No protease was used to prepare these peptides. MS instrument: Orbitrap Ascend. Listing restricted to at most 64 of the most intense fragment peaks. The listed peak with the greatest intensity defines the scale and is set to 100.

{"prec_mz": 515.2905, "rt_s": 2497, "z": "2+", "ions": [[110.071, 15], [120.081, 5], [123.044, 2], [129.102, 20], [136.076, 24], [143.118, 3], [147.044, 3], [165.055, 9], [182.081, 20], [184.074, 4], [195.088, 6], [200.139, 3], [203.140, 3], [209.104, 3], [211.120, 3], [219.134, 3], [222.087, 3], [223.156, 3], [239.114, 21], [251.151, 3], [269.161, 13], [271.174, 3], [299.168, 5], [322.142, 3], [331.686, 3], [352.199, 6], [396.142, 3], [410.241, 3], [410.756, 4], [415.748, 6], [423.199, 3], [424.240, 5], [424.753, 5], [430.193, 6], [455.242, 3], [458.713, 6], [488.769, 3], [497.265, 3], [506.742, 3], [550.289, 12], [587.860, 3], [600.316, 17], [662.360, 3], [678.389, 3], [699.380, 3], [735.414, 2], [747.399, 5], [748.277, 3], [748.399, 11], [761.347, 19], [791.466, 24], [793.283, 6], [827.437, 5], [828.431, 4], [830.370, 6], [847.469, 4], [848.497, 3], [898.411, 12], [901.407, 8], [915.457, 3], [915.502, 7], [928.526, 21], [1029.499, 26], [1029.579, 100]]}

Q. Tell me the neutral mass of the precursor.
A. 1028.566 Da, obtained as 2 × (m/z − 1.00728).

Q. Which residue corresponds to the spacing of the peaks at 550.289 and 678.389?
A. The gap equals 128.100 and corresponds to lysine (K), which has a residue mass of 128.095.

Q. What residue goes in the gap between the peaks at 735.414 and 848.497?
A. Gap: 113.083 | Match: leucine or isoleucine (L/I) | Residue mass: 113.084

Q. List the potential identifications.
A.
1. THLKPGTLY, 0.99

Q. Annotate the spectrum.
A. y1 182.081; y5 550.289; y6 678.389; y7 791.466; y8 928.526; b2 239.114; b3 352.199; b7 735.414; b8 848.497; b8^2 424.753; b8-H2O^2 415.748; a2 211.120; precursor 1029.579; immonium H 110.071; immonium Y 136.076
Likely co-fragmented peptide: KADDPYAHL, charge 2, m/z 515.26; its peaks: b2 200.139; y2 269.161; b4 430.193; y5 600.316; b7 761.347; y7 830.370; b8 898.411; y8 901.407